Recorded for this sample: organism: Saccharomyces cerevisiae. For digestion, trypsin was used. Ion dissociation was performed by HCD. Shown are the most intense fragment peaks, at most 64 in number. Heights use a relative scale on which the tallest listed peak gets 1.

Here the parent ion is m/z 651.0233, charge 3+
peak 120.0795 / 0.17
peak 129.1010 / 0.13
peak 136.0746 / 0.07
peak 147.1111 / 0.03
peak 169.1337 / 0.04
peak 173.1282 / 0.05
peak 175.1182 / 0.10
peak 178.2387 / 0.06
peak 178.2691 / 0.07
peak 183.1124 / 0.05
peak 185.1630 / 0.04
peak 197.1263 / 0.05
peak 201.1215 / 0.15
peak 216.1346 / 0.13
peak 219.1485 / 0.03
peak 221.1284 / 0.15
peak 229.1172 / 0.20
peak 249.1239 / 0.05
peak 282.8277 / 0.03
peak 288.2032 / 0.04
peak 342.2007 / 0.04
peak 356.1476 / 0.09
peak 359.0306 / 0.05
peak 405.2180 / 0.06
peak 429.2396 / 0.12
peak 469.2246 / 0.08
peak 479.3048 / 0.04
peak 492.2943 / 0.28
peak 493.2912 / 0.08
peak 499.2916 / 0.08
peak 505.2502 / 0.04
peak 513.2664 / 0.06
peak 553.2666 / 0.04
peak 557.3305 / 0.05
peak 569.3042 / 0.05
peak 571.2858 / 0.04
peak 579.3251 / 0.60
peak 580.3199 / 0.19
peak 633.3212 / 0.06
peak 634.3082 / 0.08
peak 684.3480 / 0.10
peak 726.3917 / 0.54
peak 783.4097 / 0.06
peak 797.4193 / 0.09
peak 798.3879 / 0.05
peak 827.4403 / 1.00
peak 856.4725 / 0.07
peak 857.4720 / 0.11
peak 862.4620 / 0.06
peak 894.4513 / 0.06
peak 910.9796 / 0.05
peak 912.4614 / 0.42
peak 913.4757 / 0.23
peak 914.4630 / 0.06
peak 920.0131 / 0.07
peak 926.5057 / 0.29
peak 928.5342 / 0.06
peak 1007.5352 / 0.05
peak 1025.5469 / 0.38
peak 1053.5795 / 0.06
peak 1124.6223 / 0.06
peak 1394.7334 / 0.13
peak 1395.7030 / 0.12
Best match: LDISKPEEIVTFSGFLR, 99%
Mods: none; Elemental formula: C90H143N21O27; Calculated mass: 1950.0462 Da; Matched intensity: 67%; Bonds covered: 13 of 16; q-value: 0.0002; Neutral mass: 1950.048 Da; Residues the ladder does not order: L1-D2, P6-E7, G14-F15
Peak annotations: 120.08 (imm(F)), 175.12 (y1), 201.12 (a2), 216.13 (internal SK), 221.13 (internal TF-CO), 229.12 (b2), 249.12 (internal TF), 288.20 (y2), 342.20 (b3), 356.15 (internal PEE), 405.22 (y7-H2O(2+)), 429.24 (b4), 492.29 (y4), 557.33 (b5), 579.33 (y5), 726.39 (y6), 783.41 (b7), 827.44 (y7), 894.45 (b8-H2O), 910.98 (y16-NH3(2+)), 912.46 (b8), 926.51 (y8), 1007.54 (b9-H2O), 1025.55 (b9), 1124.62 (b10), 1394.73 (y12)